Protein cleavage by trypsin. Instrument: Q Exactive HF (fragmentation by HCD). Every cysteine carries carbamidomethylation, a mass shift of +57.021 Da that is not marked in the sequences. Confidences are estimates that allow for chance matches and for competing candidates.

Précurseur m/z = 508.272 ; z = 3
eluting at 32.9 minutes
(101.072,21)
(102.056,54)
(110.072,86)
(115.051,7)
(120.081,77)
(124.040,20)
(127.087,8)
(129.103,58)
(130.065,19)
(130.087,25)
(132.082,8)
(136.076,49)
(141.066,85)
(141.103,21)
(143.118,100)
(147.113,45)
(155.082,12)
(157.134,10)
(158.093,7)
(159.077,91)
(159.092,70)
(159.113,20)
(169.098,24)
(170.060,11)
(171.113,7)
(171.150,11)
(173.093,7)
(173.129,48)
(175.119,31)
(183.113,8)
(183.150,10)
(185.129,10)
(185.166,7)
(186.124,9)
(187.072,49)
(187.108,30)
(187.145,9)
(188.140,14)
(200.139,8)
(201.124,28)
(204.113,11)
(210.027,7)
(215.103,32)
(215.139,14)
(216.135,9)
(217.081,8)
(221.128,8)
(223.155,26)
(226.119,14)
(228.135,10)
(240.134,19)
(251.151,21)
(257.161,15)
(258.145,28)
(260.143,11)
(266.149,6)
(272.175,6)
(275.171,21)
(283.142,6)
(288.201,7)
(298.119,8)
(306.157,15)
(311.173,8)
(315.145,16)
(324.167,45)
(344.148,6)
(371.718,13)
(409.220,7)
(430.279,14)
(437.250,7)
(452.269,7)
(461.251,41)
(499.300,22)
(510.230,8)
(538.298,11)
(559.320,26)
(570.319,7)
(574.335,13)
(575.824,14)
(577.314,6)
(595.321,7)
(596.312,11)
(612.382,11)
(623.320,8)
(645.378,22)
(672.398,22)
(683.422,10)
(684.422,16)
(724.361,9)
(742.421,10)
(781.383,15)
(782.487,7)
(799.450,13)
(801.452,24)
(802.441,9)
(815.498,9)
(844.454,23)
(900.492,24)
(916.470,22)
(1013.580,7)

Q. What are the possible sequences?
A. GESVHITGPAIWQK
Assignment confidence: 0.99
Other candidates: none close

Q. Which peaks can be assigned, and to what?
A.
m/z 101.072: immonium Q
m/z 102.056: immonium E
m/z 110.072: immonium H
m/z 129.103: y(1)-H2O
m/z 130.087: y(1)-NH3
m/z 147.113: y(1)
m/z 159.077: a(2)
m/z 159.092: immonium W
m/z 187.072: b(2)
m/z 226.119: int(GPA)
m/z 257.161: y(2)-H2O
m/z 258.145: y(2)-NH3
m/z 275.171: y(2)
m/z 306.157: int(SVH-H2O)
m/z 324.167: int(SVH)
m/z 371.718: y(6)++
m/z 409.220: int(HITG)
m/z 437.250: int(SVHI)
m/z 461.251: y(3)
m/z 510.230: b(5)
m/z 574.335: y(4)
m/z 575.824: y(10)++
m/z 595.321: a(6)
m/z 623.320: b(6)
m/z 645.378: y(5)
m/z 724.361: b(7)
m/z 742.421: y(6)
m/z 781.383: b(8)
m/z 799.450: y(7)
m/z 900.492: y(8)
m/z 1013.580: y(9)

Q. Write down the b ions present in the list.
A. b2, b5, b6, b7 and b8.

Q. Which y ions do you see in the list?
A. y1, y2, y3, y4, y5, y6, y7, y8, y9 and y10.